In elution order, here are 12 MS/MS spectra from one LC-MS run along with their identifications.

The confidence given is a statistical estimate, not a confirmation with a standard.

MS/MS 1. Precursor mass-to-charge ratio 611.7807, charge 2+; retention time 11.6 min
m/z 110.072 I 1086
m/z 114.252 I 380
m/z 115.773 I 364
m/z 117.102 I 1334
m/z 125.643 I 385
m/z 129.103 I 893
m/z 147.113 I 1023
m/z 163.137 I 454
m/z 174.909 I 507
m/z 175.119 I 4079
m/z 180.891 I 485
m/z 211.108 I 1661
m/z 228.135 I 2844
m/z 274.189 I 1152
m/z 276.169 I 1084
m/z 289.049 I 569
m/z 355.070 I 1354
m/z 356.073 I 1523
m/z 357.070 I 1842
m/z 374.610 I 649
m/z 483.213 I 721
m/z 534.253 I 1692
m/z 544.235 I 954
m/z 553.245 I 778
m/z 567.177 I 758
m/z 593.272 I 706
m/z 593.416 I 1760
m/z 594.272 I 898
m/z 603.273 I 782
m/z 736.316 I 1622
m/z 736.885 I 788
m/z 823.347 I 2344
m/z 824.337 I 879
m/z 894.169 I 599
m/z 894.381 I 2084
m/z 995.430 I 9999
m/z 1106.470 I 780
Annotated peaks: 175.119 -> y1 +R, 276.169 -> y2 +T, 534.253 -> y4 +EE, 736.316 -> y6 +SD, 823.347 -> y7 +S, 894.381 -> y8 +A, 995.430 -> y9 +T, 228.135 -> b2 +VQ, 1106.470 -> y10-NH3, 553.245 -> y10-H2O++, 211.108 -> b2-NH3, 603.273 -> p-NH3++
Match: VQTASSDEETR
Reliability: confident
Runners-up: n/a

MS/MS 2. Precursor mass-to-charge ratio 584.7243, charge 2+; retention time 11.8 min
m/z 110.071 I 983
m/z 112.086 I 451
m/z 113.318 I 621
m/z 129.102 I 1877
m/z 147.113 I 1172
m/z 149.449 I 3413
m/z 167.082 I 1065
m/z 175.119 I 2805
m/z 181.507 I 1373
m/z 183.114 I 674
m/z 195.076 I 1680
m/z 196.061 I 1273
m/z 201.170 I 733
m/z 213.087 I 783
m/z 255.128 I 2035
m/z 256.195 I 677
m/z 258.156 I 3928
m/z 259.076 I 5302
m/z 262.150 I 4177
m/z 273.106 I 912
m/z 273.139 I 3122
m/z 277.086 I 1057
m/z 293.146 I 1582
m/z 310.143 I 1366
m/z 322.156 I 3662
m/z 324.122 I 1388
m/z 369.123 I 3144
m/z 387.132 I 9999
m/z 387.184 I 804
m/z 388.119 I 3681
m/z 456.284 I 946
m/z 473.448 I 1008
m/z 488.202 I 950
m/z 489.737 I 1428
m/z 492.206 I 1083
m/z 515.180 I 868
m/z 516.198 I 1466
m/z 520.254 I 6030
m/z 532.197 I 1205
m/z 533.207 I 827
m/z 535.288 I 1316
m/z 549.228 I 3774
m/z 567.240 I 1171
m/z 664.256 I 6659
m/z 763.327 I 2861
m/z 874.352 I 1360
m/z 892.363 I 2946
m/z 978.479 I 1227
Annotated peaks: 175.119 -> y1 +R, 262.150 -> y2 +S, 492.206 -> y4 +DD, 549.228 -> y5 +G, 664.256 -> y6 +D, 763.327 -> y7 +V, 892.363 -> y8 +E, 277.086 -> b2 +EM(ox), 532.197 -> y5-NH3, 324.122 -> y6-NH3++, 874.352 -> y8-H2O, 213.087 -> b2-CH4SO, 259.076 -> b2-H2O, 388.119 -> b3-H2O, 112.086 -> immonium R-NH3
Match: EM(ox)EVDGDDSR
Reliability: confident
Runners-up: n/a

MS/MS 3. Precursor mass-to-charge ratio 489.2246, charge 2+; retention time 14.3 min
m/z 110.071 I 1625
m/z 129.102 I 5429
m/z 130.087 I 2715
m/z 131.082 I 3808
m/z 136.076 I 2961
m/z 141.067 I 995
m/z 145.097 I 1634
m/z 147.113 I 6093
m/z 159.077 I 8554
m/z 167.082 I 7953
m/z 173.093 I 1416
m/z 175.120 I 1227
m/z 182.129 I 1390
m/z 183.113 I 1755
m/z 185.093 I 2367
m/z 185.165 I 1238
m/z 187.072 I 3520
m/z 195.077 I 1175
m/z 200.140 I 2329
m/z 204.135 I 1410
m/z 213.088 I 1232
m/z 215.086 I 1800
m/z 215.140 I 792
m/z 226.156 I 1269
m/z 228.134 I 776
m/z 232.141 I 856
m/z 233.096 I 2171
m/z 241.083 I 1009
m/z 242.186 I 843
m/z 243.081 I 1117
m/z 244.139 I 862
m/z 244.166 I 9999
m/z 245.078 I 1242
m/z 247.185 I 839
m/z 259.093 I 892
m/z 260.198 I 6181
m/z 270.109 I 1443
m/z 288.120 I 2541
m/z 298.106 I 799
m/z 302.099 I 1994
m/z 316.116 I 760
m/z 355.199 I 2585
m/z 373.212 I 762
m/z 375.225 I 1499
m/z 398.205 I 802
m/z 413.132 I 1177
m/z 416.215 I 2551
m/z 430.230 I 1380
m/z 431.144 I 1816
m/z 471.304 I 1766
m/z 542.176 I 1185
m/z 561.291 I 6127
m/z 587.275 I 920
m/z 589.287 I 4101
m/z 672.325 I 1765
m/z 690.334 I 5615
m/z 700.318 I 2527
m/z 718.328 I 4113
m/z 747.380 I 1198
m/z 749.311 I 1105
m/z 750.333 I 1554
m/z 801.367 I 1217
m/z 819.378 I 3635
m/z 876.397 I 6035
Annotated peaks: 147.113 -> y1 +K, 260.198 -> y2 +I, 375.225 -> y3 +D, 561.291 -> y5 +GE, 690.334 -> y6 +E, 819.378 -> y7 +E, 876.397 -> y8 +G, 159.077 -> b2 +TG, 288.120 -> b3 +E, 129.102 -> y1-H2O, 130.087 -> y1-NH3, 242.186 -> y2-H2O, 672.325 -> y6-H2O, 801.367 -> y7-H2O, 141.067 -> b2-H2O, 270.109 -> b3-H2O, 131.082 -> a2, 298.106 -> int. GEE-H2O, 302.099 -> int. GED, 316.116 -> int. GEE, 431.144 -> int. EGED
Match: TGEEGEDIK
Reliability: confident
Runners-up: n/a

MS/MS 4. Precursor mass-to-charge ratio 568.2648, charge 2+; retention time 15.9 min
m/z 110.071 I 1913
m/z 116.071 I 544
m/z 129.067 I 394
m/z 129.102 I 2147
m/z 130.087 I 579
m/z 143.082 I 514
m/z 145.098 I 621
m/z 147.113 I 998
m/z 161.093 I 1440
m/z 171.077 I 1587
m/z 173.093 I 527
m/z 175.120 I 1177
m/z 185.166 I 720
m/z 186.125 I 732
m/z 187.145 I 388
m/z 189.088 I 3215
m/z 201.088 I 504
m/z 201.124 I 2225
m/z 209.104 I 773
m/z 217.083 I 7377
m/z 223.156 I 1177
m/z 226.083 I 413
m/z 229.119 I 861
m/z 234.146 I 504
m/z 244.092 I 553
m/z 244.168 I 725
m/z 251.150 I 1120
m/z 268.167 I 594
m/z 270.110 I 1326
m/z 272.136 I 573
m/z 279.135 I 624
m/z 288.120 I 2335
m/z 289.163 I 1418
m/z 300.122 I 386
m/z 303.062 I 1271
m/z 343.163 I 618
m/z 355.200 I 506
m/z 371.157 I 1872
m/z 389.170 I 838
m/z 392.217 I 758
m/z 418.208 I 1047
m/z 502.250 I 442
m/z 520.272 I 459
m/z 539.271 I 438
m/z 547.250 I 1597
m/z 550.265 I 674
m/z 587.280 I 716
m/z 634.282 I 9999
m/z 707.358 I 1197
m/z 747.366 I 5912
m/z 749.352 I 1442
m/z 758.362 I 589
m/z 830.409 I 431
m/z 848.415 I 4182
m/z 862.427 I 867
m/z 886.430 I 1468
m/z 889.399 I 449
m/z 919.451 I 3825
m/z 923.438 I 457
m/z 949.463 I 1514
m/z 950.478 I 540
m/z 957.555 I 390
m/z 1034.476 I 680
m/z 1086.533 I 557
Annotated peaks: 175.120 -> y1 +R, 289.163 -> y2 +N, 418.208 -> y3 +E, 547.250 -> y4 +E, 634.282 -> y5 +S, 747.366 -> y6 +L, 848.415 -> y7 +T, 919.451 -> y8 +A, 1034.476 -> y9 +D, 217.083 -> b2 +TD, 288.120 -> b3 +A, 389.170 -> b4 +T, 502.250 -> b5 +L, 272.136 -> y2-NH3, 830.409 -> y7-H2O, 270.110 -> b3-H2O, 371.157 -> b4-H2O, 189.088 -> a2, 145.098 -> int. AT-CO, 173.093 -> int. AT, 201.124 -> int. LS, 226.083 -> int. EN-H2O, 244.092 -> int. EN
Match: TDATLSEENR
Reliability: confident
Runners-up: n/a

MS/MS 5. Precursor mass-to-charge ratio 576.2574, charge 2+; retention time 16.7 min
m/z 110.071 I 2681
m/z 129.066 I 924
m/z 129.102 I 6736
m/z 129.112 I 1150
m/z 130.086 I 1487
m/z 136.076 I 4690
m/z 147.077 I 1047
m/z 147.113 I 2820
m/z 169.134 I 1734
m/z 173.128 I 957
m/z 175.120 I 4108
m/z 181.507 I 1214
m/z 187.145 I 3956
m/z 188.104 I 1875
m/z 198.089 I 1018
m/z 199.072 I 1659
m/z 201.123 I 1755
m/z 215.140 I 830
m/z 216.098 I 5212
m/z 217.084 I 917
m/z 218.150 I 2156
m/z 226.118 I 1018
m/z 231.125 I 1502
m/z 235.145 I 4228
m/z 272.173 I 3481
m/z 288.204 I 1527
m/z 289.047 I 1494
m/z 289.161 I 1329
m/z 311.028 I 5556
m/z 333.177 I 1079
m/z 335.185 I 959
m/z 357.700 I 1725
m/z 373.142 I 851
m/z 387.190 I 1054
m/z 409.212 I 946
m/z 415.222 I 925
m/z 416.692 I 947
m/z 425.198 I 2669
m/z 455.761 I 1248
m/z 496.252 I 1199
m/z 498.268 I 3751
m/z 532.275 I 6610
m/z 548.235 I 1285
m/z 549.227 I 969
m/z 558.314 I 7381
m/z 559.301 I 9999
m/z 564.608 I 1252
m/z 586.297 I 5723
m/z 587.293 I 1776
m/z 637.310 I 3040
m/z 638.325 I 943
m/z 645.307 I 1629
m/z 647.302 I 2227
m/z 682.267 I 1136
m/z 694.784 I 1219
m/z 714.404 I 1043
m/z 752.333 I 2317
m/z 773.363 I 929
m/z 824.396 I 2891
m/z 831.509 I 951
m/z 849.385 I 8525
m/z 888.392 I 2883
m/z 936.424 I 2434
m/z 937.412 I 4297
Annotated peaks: 175.120 -> y1 +R, 637.310 -> y6, 752.333 -> y7 +D, 849.385 -> y8 +P, 425.198 -> y8++, 936.424 -> y9 +S, 216.098 -> b2 +NT, 198.089 -> b2-H2O, 199.072 -> b2-NH3, 188.104 -> a2, 129.112 -> immonium R
Match: NTSPDGGNFSR
Reliability: confident
Runners-up: n/a

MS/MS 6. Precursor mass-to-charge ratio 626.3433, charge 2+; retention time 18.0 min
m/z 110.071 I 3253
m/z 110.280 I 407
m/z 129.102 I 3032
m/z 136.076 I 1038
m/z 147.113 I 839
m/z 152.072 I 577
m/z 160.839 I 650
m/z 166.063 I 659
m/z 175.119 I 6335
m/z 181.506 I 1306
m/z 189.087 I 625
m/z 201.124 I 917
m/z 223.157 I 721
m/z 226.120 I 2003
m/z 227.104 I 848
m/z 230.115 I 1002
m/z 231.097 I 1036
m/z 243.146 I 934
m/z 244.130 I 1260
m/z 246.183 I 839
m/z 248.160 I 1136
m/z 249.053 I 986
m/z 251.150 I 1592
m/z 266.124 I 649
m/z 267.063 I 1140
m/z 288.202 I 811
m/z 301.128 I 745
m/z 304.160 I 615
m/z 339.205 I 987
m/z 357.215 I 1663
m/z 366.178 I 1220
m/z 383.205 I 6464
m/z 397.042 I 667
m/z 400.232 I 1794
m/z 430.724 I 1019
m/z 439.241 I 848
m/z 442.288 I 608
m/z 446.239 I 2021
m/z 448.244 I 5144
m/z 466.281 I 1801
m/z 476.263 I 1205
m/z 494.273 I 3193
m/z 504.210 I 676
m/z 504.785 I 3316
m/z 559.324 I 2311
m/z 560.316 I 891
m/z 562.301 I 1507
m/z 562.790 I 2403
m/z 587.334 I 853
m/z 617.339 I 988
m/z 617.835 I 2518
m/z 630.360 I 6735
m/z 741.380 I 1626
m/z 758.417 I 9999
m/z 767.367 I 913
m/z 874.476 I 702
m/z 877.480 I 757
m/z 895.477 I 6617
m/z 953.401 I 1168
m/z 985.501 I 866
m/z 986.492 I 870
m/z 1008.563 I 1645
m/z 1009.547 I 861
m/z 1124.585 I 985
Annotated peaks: 175.119 -> y1 +R, 304.160 -> y2 +E, 446.239 -> y4 +AA, 559.324 -> y5 +L, 630.360 -> y6 +A, 758.417 -> y7 +Q, 895.477 -> y8 +H, 448.244 -> y8++, 1008.563 -> y9 +I, 504.785 -> y9++, 562.301 -> y10++ +D, 244.130 -> b2 +KD, 357.215 -> b3 +I, 494.273 -> b4 +H, 226.120 -> b2-H2O, 227.104 -> b2-NH3, 339.205 -> b3-H2O, 476.263 -> b4-H2O, 466.281 -> a4, 617.339 -> p-H2O++, 617.835 -> p-NH3++, 223.157 -> int. IH-CO, 251.150 -> int. IH, 266.124 -> int. HQ, 366.178 -> int. DIH, 110.071 -> immonium H
Match: KDIHQALAAER
Reliability: confident
Runners-up: n/a

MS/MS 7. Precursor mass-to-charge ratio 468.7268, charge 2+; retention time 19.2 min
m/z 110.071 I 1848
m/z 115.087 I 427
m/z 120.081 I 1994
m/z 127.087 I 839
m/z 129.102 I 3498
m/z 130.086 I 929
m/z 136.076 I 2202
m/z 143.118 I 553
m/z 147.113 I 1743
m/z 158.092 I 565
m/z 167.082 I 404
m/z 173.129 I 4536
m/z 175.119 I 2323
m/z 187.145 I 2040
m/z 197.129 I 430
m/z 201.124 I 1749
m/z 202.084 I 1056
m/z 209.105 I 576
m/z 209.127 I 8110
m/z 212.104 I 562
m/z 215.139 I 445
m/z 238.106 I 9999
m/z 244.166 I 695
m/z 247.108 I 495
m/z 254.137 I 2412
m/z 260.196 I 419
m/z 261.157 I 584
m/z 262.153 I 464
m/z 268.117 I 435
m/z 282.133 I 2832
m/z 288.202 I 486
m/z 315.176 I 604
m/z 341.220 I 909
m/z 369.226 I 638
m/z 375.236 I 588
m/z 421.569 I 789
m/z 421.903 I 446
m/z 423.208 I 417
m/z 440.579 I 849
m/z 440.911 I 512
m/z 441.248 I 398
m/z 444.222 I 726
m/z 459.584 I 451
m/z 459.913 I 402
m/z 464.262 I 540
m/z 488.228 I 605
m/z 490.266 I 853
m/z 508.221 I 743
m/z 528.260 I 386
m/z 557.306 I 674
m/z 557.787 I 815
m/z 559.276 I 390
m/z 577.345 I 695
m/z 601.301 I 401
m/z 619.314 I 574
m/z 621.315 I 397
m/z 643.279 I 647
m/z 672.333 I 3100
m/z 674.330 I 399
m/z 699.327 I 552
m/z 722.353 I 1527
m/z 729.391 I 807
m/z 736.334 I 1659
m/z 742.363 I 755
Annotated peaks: 175.119 -> y1 +R, 508.221 -> y4 +EGM(ox), 621.315 -> y5 +I, 736.334 -> y6 +D, 201.124 -> b2 +TV, 158.092 -> y1-NH3, 444.222 -> y4-CH4SO, 557.306 -> y5-CH4SO, 672.333 -> y6-CH4SO, 173.129 -> a2
Match: TVDIEGM(ox)R
Reliability: fairly confident
Runners-up: n/a

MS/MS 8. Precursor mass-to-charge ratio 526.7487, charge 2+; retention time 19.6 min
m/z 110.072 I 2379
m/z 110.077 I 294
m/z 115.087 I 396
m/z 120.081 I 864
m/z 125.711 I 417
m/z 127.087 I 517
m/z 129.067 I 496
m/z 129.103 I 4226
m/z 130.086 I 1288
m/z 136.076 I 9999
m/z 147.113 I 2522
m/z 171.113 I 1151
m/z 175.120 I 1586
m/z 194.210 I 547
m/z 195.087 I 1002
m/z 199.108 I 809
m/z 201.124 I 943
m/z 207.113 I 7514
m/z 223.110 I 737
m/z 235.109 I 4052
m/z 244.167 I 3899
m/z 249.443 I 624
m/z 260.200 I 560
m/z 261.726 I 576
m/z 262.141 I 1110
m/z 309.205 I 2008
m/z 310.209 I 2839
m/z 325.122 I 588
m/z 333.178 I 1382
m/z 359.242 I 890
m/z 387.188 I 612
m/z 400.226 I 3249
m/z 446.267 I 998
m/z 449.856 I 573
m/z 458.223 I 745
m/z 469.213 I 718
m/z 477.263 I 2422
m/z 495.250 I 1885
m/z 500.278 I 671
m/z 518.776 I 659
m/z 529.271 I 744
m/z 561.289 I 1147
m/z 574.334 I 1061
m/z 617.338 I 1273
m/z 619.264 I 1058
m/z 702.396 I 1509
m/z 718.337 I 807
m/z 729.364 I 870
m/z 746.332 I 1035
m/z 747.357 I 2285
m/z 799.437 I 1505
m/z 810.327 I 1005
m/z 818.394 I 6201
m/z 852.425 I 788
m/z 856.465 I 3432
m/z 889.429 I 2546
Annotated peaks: 147.113 -> y1 +K, 262.141 -> y2 +D, 333.178 -> y3 +A, 446.267 -> y4 +L, 561.289 -> y5 +D, 747.357 -> y7 +GE, 818.394 -> y8 +A, 889.429 -> y9 +A, 235.109 -> b2 +YA, 129.103 -> y1-H2O, 130.086 -> y1-NH3, 207.113 -> a2, 129.067 -> int. AG, 136.076 -> immonium Y
Match: YAAGEDLADK
Reliability: confident
Runners-up: n/a

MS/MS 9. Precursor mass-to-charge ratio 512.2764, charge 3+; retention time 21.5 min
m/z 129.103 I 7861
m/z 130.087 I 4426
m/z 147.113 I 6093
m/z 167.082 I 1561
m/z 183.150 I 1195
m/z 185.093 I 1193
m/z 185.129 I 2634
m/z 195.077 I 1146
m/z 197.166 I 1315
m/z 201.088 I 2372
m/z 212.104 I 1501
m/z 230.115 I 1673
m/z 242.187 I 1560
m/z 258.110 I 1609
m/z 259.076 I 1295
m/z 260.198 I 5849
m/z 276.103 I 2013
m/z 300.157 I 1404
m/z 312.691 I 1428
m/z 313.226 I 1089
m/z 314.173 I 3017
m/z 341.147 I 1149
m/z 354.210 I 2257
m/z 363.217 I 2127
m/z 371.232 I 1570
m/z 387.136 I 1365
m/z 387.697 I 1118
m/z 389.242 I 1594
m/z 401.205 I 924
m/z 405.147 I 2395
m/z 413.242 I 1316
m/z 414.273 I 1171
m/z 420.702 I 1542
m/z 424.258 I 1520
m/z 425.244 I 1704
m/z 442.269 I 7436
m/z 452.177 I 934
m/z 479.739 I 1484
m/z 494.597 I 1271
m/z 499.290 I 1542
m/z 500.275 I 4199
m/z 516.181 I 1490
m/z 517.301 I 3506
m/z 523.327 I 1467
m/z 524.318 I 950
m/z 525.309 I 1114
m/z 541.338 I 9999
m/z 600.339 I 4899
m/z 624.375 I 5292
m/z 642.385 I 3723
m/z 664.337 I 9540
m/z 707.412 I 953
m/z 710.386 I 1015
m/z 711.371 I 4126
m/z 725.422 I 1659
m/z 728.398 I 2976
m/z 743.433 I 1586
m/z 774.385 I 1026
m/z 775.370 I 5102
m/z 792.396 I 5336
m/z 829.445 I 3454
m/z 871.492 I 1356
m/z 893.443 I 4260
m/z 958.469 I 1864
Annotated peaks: 147.113 -> y1 +K, 260.198 -> y2 +I, 389.242 -> y3 +E, 517.301 -> y4 +Q, 664.337 -> y5 +M(ox), 792.396 -> y6 +Q, 893.443 -> y7 +T, 242.187 -> b2 +KL, 313.226 -> b3 +A, 442.269 -> b4 +E, 541.338 -> b5 +V, 642.385 -> b6 +T, 743.433 -> b7 +T, 871.492 -> b8 +Q, 129.103 -> y1-H2O, 130.087 -> y1-NH3, 371.232 -> y3-H2O, 499.290 -> y4-H2O, 500.275 -> y4-NH3, 600.339 -> y5-CH4SO, 728.398 -> y6-CH4SO, 774.385 -> y6-H2O, 775.370 -> y6-NH3, 387.697 -> y6-H2O++, 829.445 -> y7-CH4SO, 424.258 -> b4-H2O, 425.244 -> b4-NH3, 523.327 -> b5-H2O, 624.375 -> b6-H2O, 312.691 -> b6-H2O++, 725.422 -> b7-H2O, 363.217 -> b7-H2O++, 414.273 -> a4, 185.129 -> int. LA, 201.088 -> int. AE, 212.104 -> int. TQ-H2O, 230.115 -> int. TQ, 258.110 -> int. QE, 276.103 -> int. QM(ox), 300.157 -> int. AEV, 314.173 -> int. LAE, 387.136 -> int. M(ox)QE-H2O, 401.205 -> int. AEVT, 405.147 -> int. M(ox)QE, 413.242 -> int. LAEV
Match: KLAEVTTQM(ox)QEIK
Reliability: confident
Runners-up: n/a

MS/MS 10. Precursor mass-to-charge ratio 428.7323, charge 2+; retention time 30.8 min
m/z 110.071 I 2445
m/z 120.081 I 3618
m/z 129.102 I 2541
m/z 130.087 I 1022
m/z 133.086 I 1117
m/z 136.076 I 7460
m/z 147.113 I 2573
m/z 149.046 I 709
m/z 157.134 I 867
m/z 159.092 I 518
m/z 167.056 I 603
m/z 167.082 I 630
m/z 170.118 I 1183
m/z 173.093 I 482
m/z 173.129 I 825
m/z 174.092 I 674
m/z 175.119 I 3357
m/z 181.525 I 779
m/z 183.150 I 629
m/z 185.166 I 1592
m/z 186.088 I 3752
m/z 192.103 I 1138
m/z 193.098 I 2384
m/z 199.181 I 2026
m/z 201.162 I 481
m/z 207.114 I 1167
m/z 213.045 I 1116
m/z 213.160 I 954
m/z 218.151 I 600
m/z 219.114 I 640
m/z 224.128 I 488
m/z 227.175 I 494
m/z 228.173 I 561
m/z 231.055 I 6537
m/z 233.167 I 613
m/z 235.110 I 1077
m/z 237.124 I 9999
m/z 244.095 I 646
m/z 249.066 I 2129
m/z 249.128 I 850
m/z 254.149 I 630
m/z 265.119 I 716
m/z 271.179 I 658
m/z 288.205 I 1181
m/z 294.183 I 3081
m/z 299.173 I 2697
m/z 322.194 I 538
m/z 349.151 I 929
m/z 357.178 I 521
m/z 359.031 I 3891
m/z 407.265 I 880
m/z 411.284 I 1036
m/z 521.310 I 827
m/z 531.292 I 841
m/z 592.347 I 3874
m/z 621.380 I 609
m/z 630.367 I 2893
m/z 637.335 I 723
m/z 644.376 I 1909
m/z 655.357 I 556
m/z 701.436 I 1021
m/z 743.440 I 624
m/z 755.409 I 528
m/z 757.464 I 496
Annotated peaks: 147.113 -> y1 +K, 294.183 -> y2 +F, 407.265 -> y3 +L, 521.310 -> y4 +N, 592.347 -> y5 +A, 755.409 -> y6 +Y, 265.119 -> b2 +TY, 129.102 -> y1-H2O, 130.087 -> y1-NH3, 237.124 -> a2, 299.173 -> int. ANL, 349.151 -> int. YAN, 120.081 -> immonium F, 136.076 -> immonium Y
Match: TYANLFK
Reliability: confident
Runners-up: n/a

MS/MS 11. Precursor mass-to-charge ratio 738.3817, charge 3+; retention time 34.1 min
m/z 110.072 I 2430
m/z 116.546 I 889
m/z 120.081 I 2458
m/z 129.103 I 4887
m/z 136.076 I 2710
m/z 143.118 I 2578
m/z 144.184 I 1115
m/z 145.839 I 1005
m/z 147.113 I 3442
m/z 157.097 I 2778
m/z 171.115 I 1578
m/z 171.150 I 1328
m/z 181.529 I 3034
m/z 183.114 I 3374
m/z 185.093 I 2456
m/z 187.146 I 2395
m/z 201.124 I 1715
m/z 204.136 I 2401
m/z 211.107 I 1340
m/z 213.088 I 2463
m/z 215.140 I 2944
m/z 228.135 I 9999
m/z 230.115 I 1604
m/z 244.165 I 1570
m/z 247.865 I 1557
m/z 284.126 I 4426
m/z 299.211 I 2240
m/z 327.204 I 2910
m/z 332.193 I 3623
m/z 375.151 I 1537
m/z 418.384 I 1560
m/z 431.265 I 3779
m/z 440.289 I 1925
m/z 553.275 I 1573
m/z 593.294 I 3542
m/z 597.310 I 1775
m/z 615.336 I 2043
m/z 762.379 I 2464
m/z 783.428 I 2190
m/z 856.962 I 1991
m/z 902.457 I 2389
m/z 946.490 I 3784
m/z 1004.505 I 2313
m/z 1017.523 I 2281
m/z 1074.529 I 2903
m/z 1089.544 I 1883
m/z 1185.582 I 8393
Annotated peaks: 147.113 -> y1 +K, 204.136 -> y2 +G, 332.193 -> y3 +Q, 431.265 -> y4 +V, 902.457 -> y8, 1185.582 -> y11 +PDA, 593.294 -> y11++, 157.097 -> b2 +GV, 228.135 -> b3 +A, 327.204 -> b4 +V, 440.289 -> b5 +L, 129.103 -> a2, 299.211 -> a4, 284.126 -> int. PDA, 375.151 -> int. GEST
Match: GVAVLGESTLTPDANEEVVQGK
Reliability: fairly confident
Runners-up: n/a

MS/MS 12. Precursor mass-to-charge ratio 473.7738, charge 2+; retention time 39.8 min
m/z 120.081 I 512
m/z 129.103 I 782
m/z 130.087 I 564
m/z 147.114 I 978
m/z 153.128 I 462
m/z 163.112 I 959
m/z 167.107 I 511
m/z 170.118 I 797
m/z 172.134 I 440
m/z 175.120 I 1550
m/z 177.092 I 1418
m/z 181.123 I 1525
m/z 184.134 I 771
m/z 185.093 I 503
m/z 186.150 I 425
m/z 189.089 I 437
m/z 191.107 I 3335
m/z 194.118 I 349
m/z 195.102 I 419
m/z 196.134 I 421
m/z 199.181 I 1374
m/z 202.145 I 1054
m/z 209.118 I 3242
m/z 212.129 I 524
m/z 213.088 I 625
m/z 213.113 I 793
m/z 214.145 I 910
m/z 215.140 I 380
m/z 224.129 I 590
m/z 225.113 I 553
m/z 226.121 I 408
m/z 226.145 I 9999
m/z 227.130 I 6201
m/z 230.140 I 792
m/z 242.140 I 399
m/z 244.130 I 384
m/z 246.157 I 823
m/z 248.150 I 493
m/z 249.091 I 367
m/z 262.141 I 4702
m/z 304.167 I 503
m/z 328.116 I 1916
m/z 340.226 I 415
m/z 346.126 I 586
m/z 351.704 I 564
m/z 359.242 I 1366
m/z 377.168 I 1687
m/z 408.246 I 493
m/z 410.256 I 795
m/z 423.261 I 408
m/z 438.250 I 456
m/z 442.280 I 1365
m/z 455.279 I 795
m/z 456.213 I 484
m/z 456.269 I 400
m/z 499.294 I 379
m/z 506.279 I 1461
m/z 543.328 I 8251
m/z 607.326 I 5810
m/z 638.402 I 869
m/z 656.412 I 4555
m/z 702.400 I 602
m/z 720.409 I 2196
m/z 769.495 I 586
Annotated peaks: 175.120 -> y1 +R, 246.157 -> y2 +A, 359.242 -> y3 +I, 506.279 -> y4 +M(ox), 607.326 -> y5 +T, 304.167 -> y5++, 720.409 -> y6 +L, 340.226 -> b3 +(ac)-ALL, 442.280 -> y4-CH4SO, 543.328 -> y5-CH4SO, 656.412 -> y6-CH4SO, 702.400 -> y6-H2O, 351.704 -> y6-H2O++, 769.495 -> y7-CH4SO, 408.246 -> y7-H2O++, 423.261 -> b4-H2O
Match: (ac)-ALLTM(ox)IAR
Reliability: confident
Runners-up: n/a

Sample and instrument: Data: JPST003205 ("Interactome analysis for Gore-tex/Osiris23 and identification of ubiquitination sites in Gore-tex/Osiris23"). Source species: Drosophila melanogaster. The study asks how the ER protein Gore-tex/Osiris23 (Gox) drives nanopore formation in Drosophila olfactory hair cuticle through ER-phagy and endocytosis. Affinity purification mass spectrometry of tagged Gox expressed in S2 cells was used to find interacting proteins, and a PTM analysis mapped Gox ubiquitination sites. Enzyme: trypsin.